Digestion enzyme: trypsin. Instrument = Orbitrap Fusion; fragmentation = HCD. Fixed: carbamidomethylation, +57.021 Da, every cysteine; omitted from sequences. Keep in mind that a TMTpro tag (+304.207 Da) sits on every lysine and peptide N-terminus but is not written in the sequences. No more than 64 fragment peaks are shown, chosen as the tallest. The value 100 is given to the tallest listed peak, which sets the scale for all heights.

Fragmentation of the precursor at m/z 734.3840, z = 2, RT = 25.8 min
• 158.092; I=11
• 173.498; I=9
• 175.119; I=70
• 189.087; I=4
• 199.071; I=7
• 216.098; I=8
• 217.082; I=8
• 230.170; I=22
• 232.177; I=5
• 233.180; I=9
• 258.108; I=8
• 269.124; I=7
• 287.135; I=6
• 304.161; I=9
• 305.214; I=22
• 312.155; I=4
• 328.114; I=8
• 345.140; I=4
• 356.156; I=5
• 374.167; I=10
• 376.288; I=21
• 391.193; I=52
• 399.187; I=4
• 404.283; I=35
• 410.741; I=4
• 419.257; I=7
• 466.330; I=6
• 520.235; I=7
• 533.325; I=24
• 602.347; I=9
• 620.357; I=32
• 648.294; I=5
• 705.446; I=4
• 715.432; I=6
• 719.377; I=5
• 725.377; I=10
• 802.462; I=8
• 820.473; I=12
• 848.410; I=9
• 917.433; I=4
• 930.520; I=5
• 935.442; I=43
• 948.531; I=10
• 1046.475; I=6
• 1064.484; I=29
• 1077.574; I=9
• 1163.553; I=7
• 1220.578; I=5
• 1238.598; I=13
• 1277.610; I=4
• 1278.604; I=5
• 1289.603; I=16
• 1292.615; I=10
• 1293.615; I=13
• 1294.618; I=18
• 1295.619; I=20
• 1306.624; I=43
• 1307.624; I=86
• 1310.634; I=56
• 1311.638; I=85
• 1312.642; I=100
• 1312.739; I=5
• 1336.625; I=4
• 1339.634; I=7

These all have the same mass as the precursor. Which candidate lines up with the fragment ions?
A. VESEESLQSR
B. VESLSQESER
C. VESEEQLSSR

VESLSQESER, choice B. b and y ions with a match: 8 for A, 14 for B and 8 for C.

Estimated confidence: very strong
What each peak is: 158.092: y1-NH3, 175.119: y1, 189.087: int(ES-CO), 199.071: int(ES-H2O), 216.098: int(SQ), 217.082: int(ES), 258.108: int(QE), 287.135: y2-NH3, 304.161: y2, 305.214: whole tag, 345.140: int(SQE), 374.167: y3-NH3, 376.288: a1, 391.193: y3, 404.283: b1, 520.235: y4, 533.325: b2, 602.347: b3-H2O, 620.357: b3, 648.294: y5, 715.432: b4-H2O, 725.377: precursor-H2O++, 802.462: b5-H2O, 820.473: b5, 848.410: y7, 917.433: y8-H2O, 930.520: b6-H2O, 935.442: y8, 948.531: b6, 1046.475: y9-H2O, 1064.484: y9, 1077.574: b7